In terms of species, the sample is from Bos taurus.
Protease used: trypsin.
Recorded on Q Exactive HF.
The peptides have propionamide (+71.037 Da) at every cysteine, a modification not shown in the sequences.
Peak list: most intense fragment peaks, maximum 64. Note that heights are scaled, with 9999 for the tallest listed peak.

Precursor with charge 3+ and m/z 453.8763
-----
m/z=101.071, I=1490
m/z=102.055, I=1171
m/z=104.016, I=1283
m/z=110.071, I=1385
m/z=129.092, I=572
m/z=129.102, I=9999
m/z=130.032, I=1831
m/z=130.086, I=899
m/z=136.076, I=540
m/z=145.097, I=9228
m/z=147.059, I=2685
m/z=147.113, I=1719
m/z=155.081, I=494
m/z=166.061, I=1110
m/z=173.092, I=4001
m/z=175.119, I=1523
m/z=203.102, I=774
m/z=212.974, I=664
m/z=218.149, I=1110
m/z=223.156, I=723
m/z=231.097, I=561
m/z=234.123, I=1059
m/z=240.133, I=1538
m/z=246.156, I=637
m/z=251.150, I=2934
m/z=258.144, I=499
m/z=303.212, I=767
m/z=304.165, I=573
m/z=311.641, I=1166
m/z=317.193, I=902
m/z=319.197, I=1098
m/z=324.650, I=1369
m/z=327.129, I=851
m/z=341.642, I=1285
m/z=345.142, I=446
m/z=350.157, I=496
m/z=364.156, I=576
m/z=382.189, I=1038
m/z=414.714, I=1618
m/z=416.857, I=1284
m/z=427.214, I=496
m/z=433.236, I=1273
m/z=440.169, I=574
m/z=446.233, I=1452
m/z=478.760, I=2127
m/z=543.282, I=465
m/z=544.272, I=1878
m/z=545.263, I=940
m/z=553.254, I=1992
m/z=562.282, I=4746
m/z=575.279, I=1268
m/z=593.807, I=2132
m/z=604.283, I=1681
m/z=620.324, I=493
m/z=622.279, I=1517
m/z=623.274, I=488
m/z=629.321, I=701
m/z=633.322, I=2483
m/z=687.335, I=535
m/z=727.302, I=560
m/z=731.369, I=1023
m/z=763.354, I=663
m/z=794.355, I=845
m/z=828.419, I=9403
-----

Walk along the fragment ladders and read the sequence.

The precursor's neutral mass is 1358.607 Da, given m/z 453.8763 and charge 3+.

y ions read from the C-terminal end; the starting point is water plus a proton (19.018):
y1 147.113: +128.095 = K
y2 218.149: +71.036 = A
y3 319.197: +101.048 = T
y4 433.236: +114.039 = N
y5 562.282: +129.046 = E
y6 633.322: +71.040 = A
Final y -> MH+: 726.29 = unidentified residues

b ladder as read from the N-terminus, with a proton (1.007) as the base:
b2 251.150: +250.143 = a gap that may be H + L/I (this step gives no order)
b3 382.189: +131.039 = M
b5 553.254: +171.065 = a gap that may be G + N (this step gives no order)
b6 727.302: +174.048 = C(+71.04)

What the steps support is [gap 250.143]M[gap 171.065]CAENTAK; they leave the rest open.

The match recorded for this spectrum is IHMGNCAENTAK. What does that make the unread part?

250.143 = IH (calculated 250.143)
171.065 = GN (calculated 171.064)
The peptide's calculated mass is 1358.607 Da.

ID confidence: 99%
Fragment matches: y1 147.113; y2 218.149; y3 319.197; y4 433.236; y5 562.282; y6 633.322; b2 251.150; b3 382.189; b5 553.254; b6 727.302; b6(2+) 364.156; y1-H2O 129.102; y1-NH3 130.086; y5-H2O 544.272; y5-NH3 545.263; a2 223.156; internal ENT-H2O 327.129; internal ENT 345.142; internal HMGN 440.169; E immonium 102.055; H immonium 110.071